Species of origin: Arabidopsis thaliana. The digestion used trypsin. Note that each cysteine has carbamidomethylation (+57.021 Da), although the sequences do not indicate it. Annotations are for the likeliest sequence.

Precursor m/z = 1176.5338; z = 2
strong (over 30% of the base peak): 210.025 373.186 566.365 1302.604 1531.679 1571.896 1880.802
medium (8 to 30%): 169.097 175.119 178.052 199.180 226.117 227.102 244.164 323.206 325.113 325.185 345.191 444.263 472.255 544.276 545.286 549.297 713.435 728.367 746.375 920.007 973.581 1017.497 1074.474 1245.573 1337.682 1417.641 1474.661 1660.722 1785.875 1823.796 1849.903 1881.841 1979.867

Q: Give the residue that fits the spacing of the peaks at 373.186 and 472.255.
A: Difference 99.069, in line with valine (V) (residue mass 99.068).

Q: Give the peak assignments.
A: int(PA) (169.10), y1 (175.12), int(GPA) (226.12), int(GPAV) (325.19), a4 (345.19), b4 (373.19), y4-H2O (444.26), b5 (472.26), y5 (549.30), y9 (1017.50), y22++ (1074.47), y12 (1245.57), y13 (1302.60), y14 (1417.64), y15 (1474.66), y16 (1531.68), y17 (1660.72), y18 (1823.80), y19 (1880.80), y20 (1979.87)

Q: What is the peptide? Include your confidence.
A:
1. FGPAVGYEGGN[Deamidated]GGGNSSFFSSVTR (confidence 99%)